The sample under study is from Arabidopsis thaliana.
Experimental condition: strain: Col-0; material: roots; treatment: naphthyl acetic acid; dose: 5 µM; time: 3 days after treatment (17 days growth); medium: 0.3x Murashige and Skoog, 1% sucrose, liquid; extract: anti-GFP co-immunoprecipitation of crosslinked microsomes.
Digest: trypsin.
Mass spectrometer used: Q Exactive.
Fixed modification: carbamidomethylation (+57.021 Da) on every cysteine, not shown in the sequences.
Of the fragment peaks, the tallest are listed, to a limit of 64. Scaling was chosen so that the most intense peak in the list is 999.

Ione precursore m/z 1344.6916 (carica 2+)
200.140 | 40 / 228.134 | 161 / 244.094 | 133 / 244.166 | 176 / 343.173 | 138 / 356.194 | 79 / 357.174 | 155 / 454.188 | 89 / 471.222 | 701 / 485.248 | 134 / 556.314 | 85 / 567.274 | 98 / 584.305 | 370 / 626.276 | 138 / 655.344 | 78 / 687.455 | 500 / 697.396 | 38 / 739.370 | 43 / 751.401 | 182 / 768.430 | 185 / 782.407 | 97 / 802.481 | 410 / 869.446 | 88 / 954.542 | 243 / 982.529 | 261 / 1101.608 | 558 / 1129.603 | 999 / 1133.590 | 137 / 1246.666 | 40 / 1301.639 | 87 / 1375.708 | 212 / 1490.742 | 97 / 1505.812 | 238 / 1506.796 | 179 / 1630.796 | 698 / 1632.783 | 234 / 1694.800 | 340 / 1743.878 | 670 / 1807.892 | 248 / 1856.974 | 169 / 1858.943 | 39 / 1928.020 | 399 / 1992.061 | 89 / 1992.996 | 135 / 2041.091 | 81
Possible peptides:
#1 NLQDIIAILGM(ox)DELSEDDKLTVAR (prob. 99%)
Monoisotopic mass: 2687.3688 Da; Intensity explained: 55%; Bonds covered: 14 of 23; Precursor neutral mass: 2687.369 Da
Explained peaks: 471.222 (b4) | 1630.796 (y15-CH4SO) | 1743.878 (y16-CH4SO) | 687.455 (y6) | 802.481 (y7) | 584.305 (b5) | 1694.800 (y15) | 1807.892 (y16) | 1375.708 (y12) | 768.430 (b7) | 751.401 (b7-NH3) | 1856.974 (y17-CH4SO) | 228.134 (b2) | 1133.590 (y10) | 567.274 (b5-NH3) | 1490.742 (y13) | 454.188 (b4-NH3) | 556.314 (a5) | 2041.091 (y19-CH4SO) | 356.194 (b3) | 200.140 (a2) | 1246.666 (y11) | 697.396 (b6)